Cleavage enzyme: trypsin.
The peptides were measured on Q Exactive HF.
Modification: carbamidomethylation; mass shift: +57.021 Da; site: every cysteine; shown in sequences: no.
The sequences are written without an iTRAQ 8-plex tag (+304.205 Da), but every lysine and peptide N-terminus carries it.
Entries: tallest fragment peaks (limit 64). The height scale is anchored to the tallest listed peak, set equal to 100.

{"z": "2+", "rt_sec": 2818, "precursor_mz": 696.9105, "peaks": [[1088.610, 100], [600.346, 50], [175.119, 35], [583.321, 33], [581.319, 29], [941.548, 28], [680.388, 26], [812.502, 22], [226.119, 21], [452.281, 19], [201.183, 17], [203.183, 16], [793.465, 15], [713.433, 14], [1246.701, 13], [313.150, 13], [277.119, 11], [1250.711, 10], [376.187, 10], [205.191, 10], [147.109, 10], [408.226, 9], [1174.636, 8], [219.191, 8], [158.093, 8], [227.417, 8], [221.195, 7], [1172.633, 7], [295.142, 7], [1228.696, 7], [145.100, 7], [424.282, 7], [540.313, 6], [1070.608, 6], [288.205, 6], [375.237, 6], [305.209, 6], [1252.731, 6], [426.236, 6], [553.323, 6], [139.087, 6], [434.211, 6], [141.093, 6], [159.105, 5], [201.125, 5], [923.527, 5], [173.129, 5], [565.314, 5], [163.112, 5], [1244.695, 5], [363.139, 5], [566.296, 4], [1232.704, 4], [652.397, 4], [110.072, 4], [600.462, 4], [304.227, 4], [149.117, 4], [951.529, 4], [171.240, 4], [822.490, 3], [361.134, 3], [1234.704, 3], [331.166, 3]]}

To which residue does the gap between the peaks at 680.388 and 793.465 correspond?
The difference is 113.077, which corresponds to leucine or isoleucine (L/I), residue mass 113.084.

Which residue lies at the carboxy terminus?
The residue is arginine (R).

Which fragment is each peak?
158.093 [y1-NH3], 173.129 [SI-CO internal], 175.119 [y1], 201.125 [SI internal], 226.119 [PQ internal], 288.205 [y2], 295.142 [PQS-H2O internal], 313.150 [PQS internal], 375.237 [y3], 424.282 [a1], 426.236 [IPQS internal], 452.281 [b1], 553.323 [a2], 581.319 [b2], 583.321 [y5-NH3], 600.346 [y5], 652.397 [a3], 680.388 [b3], 713.433 [y6], 793.465 [b4], 812.502 [y7], 923.527 [y8-H2O], 941.548 [y8], 1088.610 [b7-NH3]

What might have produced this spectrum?
* FEVIPQSIR | very high, 99%

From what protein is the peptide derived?
Transmembrane 9 superfamily member (TM9SF4, A0A452EEF7), residues 207 to 215.